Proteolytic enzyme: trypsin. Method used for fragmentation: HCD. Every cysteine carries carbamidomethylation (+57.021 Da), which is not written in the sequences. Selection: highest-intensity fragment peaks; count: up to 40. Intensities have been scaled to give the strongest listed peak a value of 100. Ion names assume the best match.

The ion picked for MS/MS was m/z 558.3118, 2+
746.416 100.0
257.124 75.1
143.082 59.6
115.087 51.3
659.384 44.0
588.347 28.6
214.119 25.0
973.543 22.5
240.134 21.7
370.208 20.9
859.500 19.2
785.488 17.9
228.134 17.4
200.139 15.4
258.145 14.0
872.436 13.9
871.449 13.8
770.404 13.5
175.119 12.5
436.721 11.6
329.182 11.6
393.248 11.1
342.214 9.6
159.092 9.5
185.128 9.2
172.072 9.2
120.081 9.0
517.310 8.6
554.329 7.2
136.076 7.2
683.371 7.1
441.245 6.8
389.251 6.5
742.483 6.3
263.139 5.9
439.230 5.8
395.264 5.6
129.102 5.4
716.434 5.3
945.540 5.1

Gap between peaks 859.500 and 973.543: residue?
The gap amounts to 114.043; the matching residue is asparagine (N) at residue mass 114.043.

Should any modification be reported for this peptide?
Affirmative: carbamylation on the N-terminus.

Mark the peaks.
175.119 [y1 +R], 389.251 [y3 +TL], 517.310 [y4 +Q], 588.347 [y5 +A], 659.384 [y6 +A], 746.416 [y7 +S], 859.500 [y8 +L], 973.543 [y9 +N], 143.082 [b1 +(+43.01)-V], 257.124 [b2 +N], 370.208 [b3 +L], 439.230 [b4-H2O], 115.087 [a1], 342.214 [a3], 200.139 [int NL-CO], 228.134 [int NL]

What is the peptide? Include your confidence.
(+43.01)-VNLSAAQTLR
Confidence: confident, 99%
Lower-ranked matches: none found

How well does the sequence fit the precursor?
Theoretical m/z = 558.3120, thus error = -0.4 ppm.

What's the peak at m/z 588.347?
The ion observed at m/z 588.347 is y5. It represents the last 5 residues (AQTLR), charge 1+.

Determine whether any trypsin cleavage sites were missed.
None were missed.